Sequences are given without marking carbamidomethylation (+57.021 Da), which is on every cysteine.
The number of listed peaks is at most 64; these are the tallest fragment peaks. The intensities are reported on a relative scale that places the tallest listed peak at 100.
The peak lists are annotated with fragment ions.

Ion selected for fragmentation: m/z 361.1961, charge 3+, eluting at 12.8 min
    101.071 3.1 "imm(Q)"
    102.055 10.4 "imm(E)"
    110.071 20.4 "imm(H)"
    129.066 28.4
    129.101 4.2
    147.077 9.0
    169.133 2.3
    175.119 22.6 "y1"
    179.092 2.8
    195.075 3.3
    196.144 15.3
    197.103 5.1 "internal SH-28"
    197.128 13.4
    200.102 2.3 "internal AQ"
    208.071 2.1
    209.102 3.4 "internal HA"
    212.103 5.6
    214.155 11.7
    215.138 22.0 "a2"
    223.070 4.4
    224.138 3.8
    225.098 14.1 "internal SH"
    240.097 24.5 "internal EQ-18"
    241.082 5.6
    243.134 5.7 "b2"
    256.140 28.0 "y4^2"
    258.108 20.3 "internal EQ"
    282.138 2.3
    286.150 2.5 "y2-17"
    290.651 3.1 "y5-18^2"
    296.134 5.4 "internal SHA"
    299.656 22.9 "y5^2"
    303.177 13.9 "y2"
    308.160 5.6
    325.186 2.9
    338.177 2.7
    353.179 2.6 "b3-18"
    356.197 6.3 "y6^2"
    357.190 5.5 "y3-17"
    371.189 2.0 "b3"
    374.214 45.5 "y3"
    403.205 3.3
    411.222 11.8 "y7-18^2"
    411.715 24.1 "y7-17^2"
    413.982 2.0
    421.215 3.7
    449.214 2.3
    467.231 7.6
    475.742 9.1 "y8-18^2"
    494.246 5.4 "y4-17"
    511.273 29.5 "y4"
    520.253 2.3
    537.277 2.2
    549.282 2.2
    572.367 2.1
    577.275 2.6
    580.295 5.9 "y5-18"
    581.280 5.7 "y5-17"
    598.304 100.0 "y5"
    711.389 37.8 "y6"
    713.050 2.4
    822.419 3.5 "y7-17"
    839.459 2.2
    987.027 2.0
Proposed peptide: IEQISHAQR
Probability correct: 99%
Molecular formula: C45H76N16O15
Monoisotopic mass: 1080.5676 Da
Precursor mass error: -1.0 ppm
Explained intensity: 76%
Neutral mass: 1080.566 Da

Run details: Spectra were acquired by HCD fragmentation. The sample consists of synthetic peptides.